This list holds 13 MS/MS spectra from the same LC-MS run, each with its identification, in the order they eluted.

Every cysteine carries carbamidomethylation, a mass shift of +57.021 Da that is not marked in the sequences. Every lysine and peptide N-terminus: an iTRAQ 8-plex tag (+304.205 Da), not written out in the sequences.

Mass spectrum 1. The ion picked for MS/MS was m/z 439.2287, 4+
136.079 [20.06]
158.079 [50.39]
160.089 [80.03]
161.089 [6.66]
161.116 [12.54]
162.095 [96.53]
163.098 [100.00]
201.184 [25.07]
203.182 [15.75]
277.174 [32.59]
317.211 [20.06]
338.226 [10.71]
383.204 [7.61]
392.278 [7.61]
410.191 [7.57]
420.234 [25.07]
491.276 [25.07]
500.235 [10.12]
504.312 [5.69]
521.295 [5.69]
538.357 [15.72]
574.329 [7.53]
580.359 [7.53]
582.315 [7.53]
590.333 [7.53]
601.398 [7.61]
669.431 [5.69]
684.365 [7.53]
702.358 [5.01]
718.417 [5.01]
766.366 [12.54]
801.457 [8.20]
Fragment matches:
b1	420.234
b2	491.276
y2	538.357
b4	766.366
Leading candidate: DAM[+15.9949]QYASESK (0.90)
Chemical formula: C60[13C]14H120N18[15N]2O26S | Monoisotopic mass: 1752.8814 Da | Backbone bonds with an ion: 4 of 9 | From protein: Clathrin heavy chain (CLTC, A0ABI7Z5T9) | Residues: 1536-1545 | Protein's organism: Felis catus

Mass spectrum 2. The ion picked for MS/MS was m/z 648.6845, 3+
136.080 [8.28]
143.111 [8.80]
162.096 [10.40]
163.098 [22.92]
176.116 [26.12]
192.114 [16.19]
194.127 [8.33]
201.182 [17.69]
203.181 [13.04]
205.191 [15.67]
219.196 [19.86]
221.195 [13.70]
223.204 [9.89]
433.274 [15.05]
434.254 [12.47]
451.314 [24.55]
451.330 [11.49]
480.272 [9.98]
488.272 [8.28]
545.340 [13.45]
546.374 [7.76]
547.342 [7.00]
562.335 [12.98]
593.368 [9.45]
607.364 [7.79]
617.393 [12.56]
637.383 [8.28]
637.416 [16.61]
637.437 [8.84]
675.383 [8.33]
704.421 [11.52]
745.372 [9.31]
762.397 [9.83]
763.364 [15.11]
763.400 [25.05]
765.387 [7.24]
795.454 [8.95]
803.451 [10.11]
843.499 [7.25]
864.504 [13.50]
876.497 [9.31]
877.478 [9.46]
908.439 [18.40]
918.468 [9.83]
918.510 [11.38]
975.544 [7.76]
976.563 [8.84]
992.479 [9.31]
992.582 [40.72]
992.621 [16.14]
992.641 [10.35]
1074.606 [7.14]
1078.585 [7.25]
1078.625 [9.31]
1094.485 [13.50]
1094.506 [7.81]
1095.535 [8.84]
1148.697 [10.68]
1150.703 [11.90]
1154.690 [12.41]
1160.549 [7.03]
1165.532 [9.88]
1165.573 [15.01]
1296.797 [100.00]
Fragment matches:
b1	433.274
y1	451.314
b3	617.393
y3	637.416
b5	803.451
b6	918.468
Leading candidate: QLAGEDM[+15.9949]EISVK (0.90)
Chemical formula: C69[13C]14H142N20[15N]2O28S | Monoisotopic mass: 1943.0495 Da | Backbone bonds with an ion: 6 of 11 | From protein: Calpain-1 catalytic subunit (IARS1, A0ABI7ZY33) | Residues: 641-652 | Protein's organism: Felis catus

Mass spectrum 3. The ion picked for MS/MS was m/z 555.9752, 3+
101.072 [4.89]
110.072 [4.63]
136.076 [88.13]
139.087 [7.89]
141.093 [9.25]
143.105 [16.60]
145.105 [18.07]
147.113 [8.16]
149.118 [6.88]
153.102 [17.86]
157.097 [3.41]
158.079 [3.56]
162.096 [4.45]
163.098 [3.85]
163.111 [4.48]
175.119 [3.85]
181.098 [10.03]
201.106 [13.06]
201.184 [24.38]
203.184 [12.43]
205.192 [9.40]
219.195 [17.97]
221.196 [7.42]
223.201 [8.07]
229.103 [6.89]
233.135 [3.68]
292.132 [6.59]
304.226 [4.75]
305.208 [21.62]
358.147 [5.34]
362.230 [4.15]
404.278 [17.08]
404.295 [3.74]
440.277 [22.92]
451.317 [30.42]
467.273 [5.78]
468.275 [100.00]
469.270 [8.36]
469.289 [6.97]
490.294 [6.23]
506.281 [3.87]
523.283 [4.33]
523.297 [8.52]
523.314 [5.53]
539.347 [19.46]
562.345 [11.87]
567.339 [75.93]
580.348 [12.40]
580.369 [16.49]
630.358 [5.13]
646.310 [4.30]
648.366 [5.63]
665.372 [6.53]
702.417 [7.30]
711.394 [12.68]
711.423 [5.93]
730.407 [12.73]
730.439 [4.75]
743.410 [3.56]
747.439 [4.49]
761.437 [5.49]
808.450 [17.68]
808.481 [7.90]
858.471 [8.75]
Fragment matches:
immonium Q	101.072
immonium Y	136.076
a1	440.277
y1	451.317
b1	468.275
a2	539.347
y2-18	562.345
b2	567.339
y2	580.369
a3	702.417
y3	711.394
b3	730.407
y4	808.450
b4	858.471
Leading candidate: YVYQPMEK (0.99)
Chemical formula: C63[13C]14H120N16[15N]2O20S | Monoisotopic mass: 1664.9057 Da | Backbone bonds with an ion: 7 of 7 | From protein: Coatomer subunit delta (ARCN1, A0ABI8ACA0) | Residues: 33-40 | Protein's organism: Felis catus

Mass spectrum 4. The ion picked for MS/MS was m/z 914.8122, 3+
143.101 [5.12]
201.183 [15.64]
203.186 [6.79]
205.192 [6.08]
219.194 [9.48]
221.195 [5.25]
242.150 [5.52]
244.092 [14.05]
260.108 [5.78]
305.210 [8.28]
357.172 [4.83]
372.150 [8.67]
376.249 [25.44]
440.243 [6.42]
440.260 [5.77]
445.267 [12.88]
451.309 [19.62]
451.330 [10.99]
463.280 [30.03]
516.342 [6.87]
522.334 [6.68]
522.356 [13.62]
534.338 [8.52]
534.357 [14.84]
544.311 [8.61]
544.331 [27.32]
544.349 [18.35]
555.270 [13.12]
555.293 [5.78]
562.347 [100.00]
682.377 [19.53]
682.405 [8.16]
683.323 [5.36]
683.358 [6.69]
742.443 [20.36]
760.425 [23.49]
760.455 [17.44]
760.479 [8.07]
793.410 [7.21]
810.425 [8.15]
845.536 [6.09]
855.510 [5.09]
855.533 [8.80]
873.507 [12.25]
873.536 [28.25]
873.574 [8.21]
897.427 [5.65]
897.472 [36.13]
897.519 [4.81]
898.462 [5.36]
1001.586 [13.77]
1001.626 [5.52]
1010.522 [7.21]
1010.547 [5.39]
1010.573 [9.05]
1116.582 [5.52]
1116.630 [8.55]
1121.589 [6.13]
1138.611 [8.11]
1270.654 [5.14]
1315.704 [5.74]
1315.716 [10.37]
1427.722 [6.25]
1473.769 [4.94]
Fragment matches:
int IQ	242.150
int QD	244.092
int MQ	260.108
cleaved tag	305.210
int QDQ	372.150
b1	376.249
y5-18^2+	440.243
b2-18	445.267
y1	451.309
b2	463.280
y2	522.356
a3	534.357
b3-18	544.331
b3	562.347
y3	682.377
b5-18	742.443
b5	760.455
y4-17	793.410
a6	845.536
b6-18	855.533
b6	873.536
y5	897.472
b7	1001.586
y6	1010.573
b8	1116.630
y7-17	1121.589
y7	1138.611
b10	1315.716
y10	1427.722
b12	1473.769
Leading candidate: ASVPTIQDQASAMQLSQCAK (0.99)
Chemical formula: C101[13C]14H196N32[15N]2O38S2 | Monoisotopic mass: 2741.4302 Da | Backbone bonds with an ion: 15 of 19 | From protein: Talin 1 (TLN1, A0ABI7X3Y4) | Residues: 1023-1042 | Protein's organism: Felis catus

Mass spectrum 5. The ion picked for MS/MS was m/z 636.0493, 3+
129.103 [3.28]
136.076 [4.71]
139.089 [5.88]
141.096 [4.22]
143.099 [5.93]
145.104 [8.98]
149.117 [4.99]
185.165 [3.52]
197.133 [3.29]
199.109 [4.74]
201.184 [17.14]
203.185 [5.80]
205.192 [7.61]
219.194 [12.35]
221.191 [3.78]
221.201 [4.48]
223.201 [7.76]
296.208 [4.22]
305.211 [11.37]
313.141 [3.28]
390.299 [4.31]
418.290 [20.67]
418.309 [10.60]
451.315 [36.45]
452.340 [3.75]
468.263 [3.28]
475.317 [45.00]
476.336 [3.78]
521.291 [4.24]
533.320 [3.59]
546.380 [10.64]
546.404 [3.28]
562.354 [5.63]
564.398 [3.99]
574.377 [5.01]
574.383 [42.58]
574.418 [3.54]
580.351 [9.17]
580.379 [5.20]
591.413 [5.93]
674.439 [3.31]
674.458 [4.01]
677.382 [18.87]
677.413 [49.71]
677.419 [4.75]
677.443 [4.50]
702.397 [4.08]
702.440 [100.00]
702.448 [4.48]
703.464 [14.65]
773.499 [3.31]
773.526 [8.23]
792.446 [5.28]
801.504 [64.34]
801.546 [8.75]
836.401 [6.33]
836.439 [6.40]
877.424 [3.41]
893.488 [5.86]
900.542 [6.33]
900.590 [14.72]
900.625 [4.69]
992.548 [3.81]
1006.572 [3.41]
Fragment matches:
cleaved tag	305.211
a1	390.299
b1	418.290
y1	451.315
b2	475.317
y2-18	562.354
b3	574.383
y2	580.351
y3	677.413
b4	702.448
y4	792.446
b5	801.504
y5	893.488
b6	900.590
y6	1006.572
Leading candidate: LGVQVVITDPEK (0.99)
Chemical formula: C72[13C]14H148N20[15N]2O25 | Monoisotopic mass: 1905.1396 Da | Backbone bonds with an ion: 11 of 11 | From protein: T-complex protein 1 subunit alpha (TCP1, A0ABI7Z4U7) | Residues: 262-273 | Protein's organism: Felis catus

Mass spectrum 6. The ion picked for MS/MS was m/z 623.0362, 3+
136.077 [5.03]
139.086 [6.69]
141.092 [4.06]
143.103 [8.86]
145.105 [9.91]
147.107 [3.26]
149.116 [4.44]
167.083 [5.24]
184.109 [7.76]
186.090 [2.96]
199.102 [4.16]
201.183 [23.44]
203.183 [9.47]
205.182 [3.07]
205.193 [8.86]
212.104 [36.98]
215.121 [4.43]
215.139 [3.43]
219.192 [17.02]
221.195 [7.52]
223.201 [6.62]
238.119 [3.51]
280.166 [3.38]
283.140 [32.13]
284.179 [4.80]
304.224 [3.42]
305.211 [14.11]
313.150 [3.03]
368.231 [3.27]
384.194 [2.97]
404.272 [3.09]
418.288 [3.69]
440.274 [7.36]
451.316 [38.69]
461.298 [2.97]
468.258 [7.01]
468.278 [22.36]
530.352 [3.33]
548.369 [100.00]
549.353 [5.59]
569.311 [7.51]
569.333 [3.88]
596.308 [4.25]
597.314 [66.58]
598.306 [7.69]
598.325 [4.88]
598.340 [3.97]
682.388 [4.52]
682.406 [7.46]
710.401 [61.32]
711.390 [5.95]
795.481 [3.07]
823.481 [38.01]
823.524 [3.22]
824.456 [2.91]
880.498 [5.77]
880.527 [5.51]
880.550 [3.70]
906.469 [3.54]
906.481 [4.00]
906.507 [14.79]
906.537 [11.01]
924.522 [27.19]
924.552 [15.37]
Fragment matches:
immonium Y	136.077
int PN-28	184.109
int PN	212.104
int LT	215.139
int PNA	283.140
cleaved tag	305.211
int TPN	313.150
a1	440.274
y1	451.316
b1	468.278
y2	548.369
a2	569.311
b2	597.314
a3	682.406
b3	710.401
b4	823.481
b5-18	906.507
b5	924.522
Leading candidate: YEILTPNAIPK (0.99)
Chemical formula: C73[13C]14H143N19[15N]2O23 | Monoisotopic mass: 1866.1076 Da | Backbone bonds with an ion: 7 of 10

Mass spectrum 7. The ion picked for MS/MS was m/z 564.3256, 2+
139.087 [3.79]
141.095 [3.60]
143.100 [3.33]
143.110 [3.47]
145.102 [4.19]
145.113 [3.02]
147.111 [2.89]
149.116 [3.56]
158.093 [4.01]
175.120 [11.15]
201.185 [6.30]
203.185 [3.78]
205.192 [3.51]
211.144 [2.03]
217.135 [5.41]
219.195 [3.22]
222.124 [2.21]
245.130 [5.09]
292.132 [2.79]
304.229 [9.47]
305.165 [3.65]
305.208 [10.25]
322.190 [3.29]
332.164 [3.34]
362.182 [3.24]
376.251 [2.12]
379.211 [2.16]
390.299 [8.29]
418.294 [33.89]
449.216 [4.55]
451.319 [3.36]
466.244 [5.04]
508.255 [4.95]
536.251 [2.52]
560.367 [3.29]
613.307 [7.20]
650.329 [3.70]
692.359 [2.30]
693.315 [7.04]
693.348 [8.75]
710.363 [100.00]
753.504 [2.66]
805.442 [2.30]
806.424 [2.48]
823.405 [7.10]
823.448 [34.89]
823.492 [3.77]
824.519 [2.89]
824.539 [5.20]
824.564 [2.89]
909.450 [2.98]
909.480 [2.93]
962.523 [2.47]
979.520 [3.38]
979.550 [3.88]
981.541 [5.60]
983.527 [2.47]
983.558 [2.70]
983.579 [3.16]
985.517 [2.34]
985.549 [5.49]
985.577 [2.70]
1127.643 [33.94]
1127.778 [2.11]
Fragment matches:
y1-17	158.093
y1	175.120
int PF-28	217.135
int PF	245.130
int FSG	292.132
y2-17	305.165
y2	322.190
int PFS	332.164
y3-17	362.182
y3	379.211
y4-17	449.216
y4	466.244
int PFSGF	536.251
y5	613.307
y6-18	692.359
y6	710.363
Leading candidate: LPFSGFR (0.99)
Chemical formula: C47[13C]7H82N13[15N]O12 | Monoisotopic mass: 1126.6442 Da | Backbone bonds with an ion: 6 of 6 | From protein: m7GpppX diphosphatase (ST3GAL4, A0ABI7Z2D5) | Residues: 42-48 | Protein's organism: Felis catus

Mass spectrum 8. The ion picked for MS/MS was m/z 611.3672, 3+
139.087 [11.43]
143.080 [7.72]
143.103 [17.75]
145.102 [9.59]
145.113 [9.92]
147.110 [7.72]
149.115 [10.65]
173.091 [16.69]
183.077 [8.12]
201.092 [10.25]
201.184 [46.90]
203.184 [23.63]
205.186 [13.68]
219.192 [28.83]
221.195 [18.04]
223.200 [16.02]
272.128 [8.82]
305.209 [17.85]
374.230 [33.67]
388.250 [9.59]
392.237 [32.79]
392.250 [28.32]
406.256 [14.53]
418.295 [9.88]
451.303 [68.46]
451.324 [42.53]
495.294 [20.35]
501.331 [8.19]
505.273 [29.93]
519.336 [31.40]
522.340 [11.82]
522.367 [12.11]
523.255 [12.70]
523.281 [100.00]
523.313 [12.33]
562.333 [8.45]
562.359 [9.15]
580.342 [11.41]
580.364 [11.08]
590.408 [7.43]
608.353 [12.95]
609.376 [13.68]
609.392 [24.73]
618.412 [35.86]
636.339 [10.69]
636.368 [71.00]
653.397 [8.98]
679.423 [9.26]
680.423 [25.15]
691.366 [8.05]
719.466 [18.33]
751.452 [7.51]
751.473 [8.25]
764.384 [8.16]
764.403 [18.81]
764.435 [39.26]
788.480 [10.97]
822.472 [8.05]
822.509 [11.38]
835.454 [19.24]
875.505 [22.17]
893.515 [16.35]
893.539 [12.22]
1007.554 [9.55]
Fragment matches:
cleaved tag	305.209
y4-17^2+	388.250
b1	406.256
y1	451.324
b2-18	501.331
b2	519.336
y2-18	562.359
y2	580.364
a3	590.408
b3	618.412
y3	679.423
b4	719.466
b5-18	788.480
b6-18	875.505
b6	893.515
Leading candidate: TLVTSSFLVEK (0.99)
Chemical formula: C70[13C]14H142N18[15N]2O24 | Monoisotopic mass: 1831.0916 Da | Backbone bonds with an ion: 8 of 10 | From protein: Signal transducer and activator of transcription (STAT6, A0ABI7Y816) | Residues: 283-293 | Protein's organism: Felis catus

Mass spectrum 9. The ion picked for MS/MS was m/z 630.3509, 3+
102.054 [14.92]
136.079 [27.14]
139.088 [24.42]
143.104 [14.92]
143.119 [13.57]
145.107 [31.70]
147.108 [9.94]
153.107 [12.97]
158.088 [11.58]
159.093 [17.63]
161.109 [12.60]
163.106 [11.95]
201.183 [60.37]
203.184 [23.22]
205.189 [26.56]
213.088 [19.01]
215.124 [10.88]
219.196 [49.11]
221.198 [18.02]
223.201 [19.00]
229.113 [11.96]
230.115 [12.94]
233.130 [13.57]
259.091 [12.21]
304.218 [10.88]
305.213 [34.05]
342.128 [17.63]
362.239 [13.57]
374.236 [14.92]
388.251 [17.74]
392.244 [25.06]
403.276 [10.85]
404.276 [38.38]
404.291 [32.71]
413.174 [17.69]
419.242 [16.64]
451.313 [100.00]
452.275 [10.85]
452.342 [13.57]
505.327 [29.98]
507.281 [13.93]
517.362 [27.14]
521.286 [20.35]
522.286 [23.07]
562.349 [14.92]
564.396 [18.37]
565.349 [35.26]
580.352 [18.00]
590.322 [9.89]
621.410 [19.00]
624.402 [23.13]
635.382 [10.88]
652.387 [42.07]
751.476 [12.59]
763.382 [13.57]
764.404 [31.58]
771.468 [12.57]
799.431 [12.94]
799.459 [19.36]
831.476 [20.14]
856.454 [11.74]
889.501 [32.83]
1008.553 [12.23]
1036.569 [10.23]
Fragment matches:
immonium E	102.054
b1	392.244
y1	451.313
b2	505.327
y2	565.349
a3	624.402
b3	652.387
a4	771.468
b4	799.459
Leading candidate: SLFFPDEAINK (0.99)
Chemical formula: C74[13C]14H137N19[15N]2O24 | Monoisotopic mass: 1888.0556 Da | Backbone bonds with an ion: 6 of 10 | From protein: Glutamate--cysteine ligase (GCLC, A0ABI7ZAQ6) | Residues: 178-188 | Protein's organism: Felis catus

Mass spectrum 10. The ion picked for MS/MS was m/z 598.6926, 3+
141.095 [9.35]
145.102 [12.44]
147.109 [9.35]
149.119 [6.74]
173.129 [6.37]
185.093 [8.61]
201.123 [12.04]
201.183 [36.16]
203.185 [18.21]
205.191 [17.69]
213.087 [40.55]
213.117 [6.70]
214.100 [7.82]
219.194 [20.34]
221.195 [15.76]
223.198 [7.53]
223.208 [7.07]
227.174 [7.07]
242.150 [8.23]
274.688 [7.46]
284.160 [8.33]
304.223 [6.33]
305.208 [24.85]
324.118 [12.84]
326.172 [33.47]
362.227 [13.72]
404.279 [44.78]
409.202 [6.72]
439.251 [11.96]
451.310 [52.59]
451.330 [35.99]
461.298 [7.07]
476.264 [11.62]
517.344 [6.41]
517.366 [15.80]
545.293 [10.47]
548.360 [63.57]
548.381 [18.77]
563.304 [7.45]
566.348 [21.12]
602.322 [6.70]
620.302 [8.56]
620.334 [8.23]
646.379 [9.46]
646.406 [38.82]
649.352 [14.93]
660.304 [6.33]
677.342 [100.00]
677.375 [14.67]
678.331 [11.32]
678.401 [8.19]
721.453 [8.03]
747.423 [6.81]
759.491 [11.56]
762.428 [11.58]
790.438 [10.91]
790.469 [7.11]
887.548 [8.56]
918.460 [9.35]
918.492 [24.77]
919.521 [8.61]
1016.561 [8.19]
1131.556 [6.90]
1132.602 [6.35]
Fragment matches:
b1	404.279
y1	451.310
b2	517.366
y2	566.348
b3	646.406
b4	759.491
b5	887.548
Leading candidate: VIELQEVIDK (0.99)
Chemical formula: C67[13C]14H140N18[15N]2O24 | Monoisotopic mass: 1793.0760 Da | Backbone bonds with an ion: 7 of 9 | From protein: PTPRF interacting protein alpha 1 (PPFIA1, A0ABI8AEM7) | Residues: 424-433 | Protein's organism: Felis catus

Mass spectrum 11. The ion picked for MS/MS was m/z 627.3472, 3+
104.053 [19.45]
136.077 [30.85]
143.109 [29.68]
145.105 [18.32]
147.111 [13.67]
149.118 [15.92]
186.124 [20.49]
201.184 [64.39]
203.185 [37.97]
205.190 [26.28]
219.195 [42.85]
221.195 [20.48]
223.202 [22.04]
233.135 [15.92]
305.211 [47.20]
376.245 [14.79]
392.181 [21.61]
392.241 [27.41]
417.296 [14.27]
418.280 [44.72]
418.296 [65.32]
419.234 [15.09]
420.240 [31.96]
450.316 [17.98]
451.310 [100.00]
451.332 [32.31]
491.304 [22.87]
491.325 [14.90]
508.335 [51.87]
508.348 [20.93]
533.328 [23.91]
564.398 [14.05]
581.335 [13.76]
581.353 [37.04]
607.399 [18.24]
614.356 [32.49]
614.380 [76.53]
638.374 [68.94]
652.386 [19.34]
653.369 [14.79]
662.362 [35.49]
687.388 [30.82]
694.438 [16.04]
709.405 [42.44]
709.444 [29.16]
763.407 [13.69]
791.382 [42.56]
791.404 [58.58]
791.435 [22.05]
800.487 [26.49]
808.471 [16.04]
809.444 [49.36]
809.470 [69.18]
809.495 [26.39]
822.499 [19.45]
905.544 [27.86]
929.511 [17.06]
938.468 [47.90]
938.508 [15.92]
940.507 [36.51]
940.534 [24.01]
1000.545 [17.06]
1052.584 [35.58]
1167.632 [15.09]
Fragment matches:
cleaved tag	305.211
a1	392.241
b1	420.240
y1	451.310
y2-17	491.304
y2	508.335
b2	533.328
y3	607.399
b3	662.362
a4	763.407
b4	791.404
b5	938.468
Leading candidate: DLEEFFSTVGK (0.99)
Chemical formula: C72[13C]14H134N18[15N]2O26 | Monoisotopic mass: 1879.0189 Da | Backbone bonds with an ion: 8 of 10 | From protein: RRM domain-containing protein (RBM39, A0ABI7ZV41) | Residues: 168-178 | Protein's organism: Felis catus
Further peaks fit a co-eluting peptide: IYLDMLNVYK/3 at m/z 627.36, with b2 581.353, y2 614.380, b3 694.438, b4 809.470, b5 940.507, b7 1167.632

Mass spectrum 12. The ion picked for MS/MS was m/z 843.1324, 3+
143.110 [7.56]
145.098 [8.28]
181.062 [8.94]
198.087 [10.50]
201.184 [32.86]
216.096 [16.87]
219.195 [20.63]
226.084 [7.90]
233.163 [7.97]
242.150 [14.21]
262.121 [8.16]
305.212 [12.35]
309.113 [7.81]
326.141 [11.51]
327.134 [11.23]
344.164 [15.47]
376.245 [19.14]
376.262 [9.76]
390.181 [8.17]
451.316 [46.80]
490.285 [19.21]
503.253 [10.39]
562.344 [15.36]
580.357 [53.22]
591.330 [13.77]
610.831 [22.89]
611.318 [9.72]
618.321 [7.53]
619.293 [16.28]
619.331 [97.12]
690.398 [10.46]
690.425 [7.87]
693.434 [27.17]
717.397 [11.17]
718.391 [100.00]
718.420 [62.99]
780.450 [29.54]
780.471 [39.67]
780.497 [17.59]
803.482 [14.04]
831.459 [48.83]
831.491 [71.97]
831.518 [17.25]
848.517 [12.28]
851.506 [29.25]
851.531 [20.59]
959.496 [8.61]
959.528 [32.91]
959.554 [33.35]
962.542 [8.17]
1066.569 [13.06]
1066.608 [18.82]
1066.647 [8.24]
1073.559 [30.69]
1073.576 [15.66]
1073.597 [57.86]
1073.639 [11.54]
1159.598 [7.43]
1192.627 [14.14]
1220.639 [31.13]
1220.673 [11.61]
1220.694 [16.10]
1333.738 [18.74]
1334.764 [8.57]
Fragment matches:
int QS-18	198.087
int QS	216.096
int LQ	242.150
cleaved tag	305.212
b1	376.245
y1	451.316
b2	490.285
y2-18	562.344
y2	580.357
a3	591.330
b3	619.331
y3	693.434
b4	718.391
y4	780.471
b5	831.491
y5	851.506
b6	959.554
y6-17	962.542
y7	1066.608
b7	1073.597
b8	1220.673
b9	1333.738
Leading candidate: ANEVLQNFLQSQASIEK (0.99)
Chemical formula: C97[13C]14H183N29[15N]2O35 | Monoisotopic mass: 2526.3903 Da | Backbone bonds with an ion: 15 of 16 | From protein: GB1/RHD3-type G domain-containing protein (GBP6, A0ABI7YYN4) | Residues: 456-472 | Protein's organism: Felis catus

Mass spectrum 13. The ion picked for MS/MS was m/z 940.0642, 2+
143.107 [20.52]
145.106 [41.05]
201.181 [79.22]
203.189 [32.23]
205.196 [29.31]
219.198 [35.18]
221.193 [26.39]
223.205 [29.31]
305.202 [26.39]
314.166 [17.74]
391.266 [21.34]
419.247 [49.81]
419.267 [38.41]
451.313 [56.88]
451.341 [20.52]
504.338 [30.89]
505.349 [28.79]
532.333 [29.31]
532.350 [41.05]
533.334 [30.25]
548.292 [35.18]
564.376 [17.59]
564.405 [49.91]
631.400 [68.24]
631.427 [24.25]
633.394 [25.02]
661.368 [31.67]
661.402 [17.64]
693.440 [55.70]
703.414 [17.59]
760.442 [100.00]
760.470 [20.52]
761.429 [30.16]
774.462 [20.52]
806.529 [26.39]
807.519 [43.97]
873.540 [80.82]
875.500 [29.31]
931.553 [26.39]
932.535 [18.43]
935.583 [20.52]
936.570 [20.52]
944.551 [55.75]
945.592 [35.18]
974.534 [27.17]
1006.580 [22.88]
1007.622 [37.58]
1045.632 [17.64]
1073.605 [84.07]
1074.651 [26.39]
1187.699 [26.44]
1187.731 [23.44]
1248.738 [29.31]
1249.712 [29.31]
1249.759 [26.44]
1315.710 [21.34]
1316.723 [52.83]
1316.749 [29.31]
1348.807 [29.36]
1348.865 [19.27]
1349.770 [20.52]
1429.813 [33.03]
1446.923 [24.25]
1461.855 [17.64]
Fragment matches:
int ELA	314.166
a1	391.266
b1	419.247
y1	451.313
a2	504.338
b2	532.333
y2	564.405
b3	631.400
y3	693.440
b4	760.442
y4	806.529
b5	873.540
prec-17^2+	931.553
y5	935.583
b6	944.551
b7	1073.605
y8	1248.738
b9	1315.710
Leading candidate: NLVELAELELK (0.99)
Chemical formula: C71[13C]14H147N19[15N]2O25 | Monoisotopic mass: 1878.1287 Da | Backbone bonds with an ion: 10 of 10 | From protein: PX domain-containing protein (SNX6, A0ABI7X929) | Residues: 457-467 | Protein's organism: Felis catus

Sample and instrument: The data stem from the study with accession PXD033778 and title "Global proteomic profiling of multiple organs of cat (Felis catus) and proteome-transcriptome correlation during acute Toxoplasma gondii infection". organism=Felis catus. Proteins were cut into peptides with trypsin. Spectra were acquired on TripleTOF 5600.